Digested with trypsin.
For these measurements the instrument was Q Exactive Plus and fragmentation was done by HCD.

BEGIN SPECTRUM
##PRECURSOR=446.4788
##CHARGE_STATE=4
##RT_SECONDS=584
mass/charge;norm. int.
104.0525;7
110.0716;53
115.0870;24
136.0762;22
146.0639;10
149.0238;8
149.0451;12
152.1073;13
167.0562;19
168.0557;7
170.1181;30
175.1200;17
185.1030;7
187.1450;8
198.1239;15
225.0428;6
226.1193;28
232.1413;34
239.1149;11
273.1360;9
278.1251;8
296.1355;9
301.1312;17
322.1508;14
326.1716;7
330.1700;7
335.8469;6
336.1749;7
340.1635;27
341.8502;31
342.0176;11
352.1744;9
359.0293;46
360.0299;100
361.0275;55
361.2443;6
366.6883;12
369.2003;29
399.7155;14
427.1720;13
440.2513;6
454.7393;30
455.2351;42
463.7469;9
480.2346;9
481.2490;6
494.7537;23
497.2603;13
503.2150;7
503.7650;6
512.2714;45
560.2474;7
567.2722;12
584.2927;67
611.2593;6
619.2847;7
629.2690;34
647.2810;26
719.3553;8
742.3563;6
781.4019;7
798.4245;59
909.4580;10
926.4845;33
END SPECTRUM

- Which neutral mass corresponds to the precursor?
  M = (m/z − 1.00728) × 4 = 1781.886 Da.

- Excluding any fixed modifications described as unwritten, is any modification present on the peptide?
  Yes. Reportable: hydroxyisobutyrylation on K10.

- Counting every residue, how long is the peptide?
  A total of 15 residues.

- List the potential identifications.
  1. TTHYGSLPQK[+86.0368]SQHGR | 90%

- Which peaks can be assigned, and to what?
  {"imm H": 110.0716, "imm Y": 136.0762, "y1": 175.1200, "y3²⁺": 185.1030, "internal PQ-CO": 198.1239, "internal PQ": 226.1193, "y2": 232.1413, "internal TH": 239.1149, "internal HY-CO": 273.1360, "internal HY": 301.1312, "b3-H2O": 322.1508, "b3": 340.1635, "y8³⁺": 341.8502, "y3-NH3": 352.1744, "y3": 369.2003, "y6²⁺": 399.7155, "internal PQK[+86.0368]": 440.2513, "y7-H2O²⁺": 454.7393, "y7-NH3²⁺": 455.2351, "y7²⁺": 463.7469, "y4-NH3": 480.2346, "y4": 497.2603, "y8²⁺": 512.2714, "b5": 560.2474, "y5": 584.2927, "a6": 619.2847, "b6-H2O": 629.2690, "b6": 647.2810, "b7-H2O": 742.3563, "y6-NH3": 781.4019, "y6": 798.4245, "y7-NH3": 909.4580, "y7": 926.4845}

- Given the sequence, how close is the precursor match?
  The calculated value is m/z 446.4775, and the resulting error is +2.9 ppm.

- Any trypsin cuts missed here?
  It has none.

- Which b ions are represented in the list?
  b3, b5 and b6.

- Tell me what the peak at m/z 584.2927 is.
  The m/z 584.2927 peak is y5, meaning the last 5 residues (SQHGR), charge 1+.